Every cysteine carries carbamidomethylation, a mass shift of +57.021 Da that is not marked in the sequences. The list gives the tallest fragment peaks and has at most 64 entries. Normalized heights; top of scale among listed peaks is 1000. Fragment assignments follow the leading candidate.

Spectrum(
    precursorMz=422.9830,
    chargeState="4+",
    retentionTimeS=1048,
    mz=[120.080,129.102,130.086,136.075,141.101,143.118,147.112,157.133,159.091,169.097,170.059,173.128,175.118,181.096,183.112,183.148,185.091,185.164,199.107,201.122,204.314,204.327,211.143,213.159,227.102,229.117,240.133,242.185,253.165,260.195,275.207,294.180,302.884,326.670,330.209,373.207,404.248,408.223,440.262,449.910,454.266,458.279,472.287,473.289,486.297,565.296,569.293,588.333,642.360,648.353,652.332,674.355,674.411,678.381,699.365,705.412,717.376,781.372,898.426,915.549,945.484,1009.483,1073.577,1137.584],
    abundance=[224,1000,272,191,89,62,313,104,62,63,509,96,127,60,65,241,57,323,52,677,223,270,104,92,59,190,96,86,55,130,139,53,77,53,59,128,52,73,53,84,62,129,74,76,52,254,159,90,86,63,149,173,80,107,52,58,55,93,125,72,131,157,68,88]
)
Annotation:
mz,ion
147.112,y1
275.207,y2
404.248,y3
652.332,y5
326.670,y5++
781.372,y6
1009.483,y8
1137.584,y9
569.293,y9++
674.355,y11++
449.910,y11+++
213.159,b2
129.102,y1-H2O
130.086,y1-NH3
588.333,y5-CH4SO
717.376,y6-CH4SO
945.484,y8-CH4SO
1073.577,y9-CH4SO
642.360,y11-CH4SO++
185.164,a2
454.266,internal-PLKD
Shortlist:
1. IVEPLKDIETM(+15.99)EKK (confidence 99%)
Formula: C74H129N17O25S; Monoisotopic mass: 1687.9066 Da; Precursor error: -2.2 ppm; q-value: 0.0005; Taxon: Mus musculus; Observed mass: 1687.903 Da; Stretches of unproven order: I1-V2, P4-L5, D7-I8, T10-M11

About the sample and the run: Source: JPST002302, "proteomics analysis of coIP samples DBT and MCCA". Species: Mus musculus. Recorded for this sample: genotype: wild type; treatment: anti-DBT antibody pull-down. enzyme=trypsin. Setup: Q Exactive, HCD.